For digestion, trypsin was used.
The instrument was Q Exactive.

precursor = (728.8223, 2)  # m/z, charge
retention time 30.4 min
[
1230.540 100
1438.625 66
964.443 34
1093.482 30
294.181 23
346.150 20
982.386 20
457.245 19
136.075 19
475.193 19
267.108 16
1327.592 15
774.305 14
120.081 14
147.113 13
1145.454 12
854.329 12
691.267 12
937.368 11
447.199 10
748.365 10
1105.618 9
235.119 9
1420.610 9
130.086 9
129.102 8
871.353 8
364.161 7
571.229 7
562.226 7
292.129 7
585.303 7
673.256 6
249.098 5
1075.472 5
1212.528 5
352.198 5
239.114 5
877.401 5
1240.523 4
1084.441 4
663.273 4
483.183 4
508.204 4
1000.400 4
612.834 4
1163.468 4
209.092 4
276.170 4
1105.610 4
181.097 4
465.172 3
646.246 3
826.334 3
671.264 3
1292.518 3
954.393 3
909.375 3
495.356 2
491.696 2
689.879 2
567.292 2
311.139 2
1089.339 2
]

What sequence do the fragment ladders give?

The precursor, m/z 728.8223 with charge state 2+, has neutral mass 1455.630 Da.

For the y series, read from the C-terminus and start from water plus a proton (19.018):
y1 147.113: +128.095 = K
y2 294.181: +147.068 = F
y3 457.245: +163.064 = Y
y4 585.303: +128.058 = Q
y5 748.365: +163.062 = Y
y6 877.401: +129.036 = E
y7 964.443: +87.042 = S
y8 1093.482: +129.039 = E
y9 1230.540: +137.058 = H
y10 1327.592: +97.052 = P
From the last y ion up to MH+: 129.05 = E

b series from the N-terminal end, starting value H+ (1.007):
b(n) 364.161: +363.154 = a gap, not read here
b(n) 1000.400: +636.239 = a gap, not read here
b(n) 1163.468: +163.068 = Y
The last b ion falls 275.16 short of MH+ minus water, which corresponds to perhaps F + K (order unknown)

EPHESEYQYFK matches; calculated mass 1455.631 Da.

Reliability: firm, 99%
Identified fragments:
120.081	imm. F
129.102	y1-H2O
130.086	y1-NH3
136.075	imm. Y
147.113	y1
209.092	b2-H2O
235.119	int(PH)
239.114	int(HE-CO)
249.098	int(HE-H2O)
267.108	int(HE)
276.170	y2-H2O
292.129	int(YQ)
294.181	y2
311.139	int(YF)
346.150	b3-H2O
364.161	b3
457.245	y3
475.193	b4-H2O
483.183	int(HESE)
491.696	b8-H2O++
508.204	int(SEYQ)
562.226	b5-H2O
567.292	y4-H2O
585.303	y4
691.267	b6-H2O
748.365	y5
854.329	b7-H2O
877.401	y6
964.443	y7
982.386	b8-H2O
1000.400	b8
1075.472	y8-H2O
1093.482	y8
1145.454	b9-H2O
1163.468	b9
1212.528	y9-H2O
1230.540	y9
1292.518	b10-H2O
1327.592	y10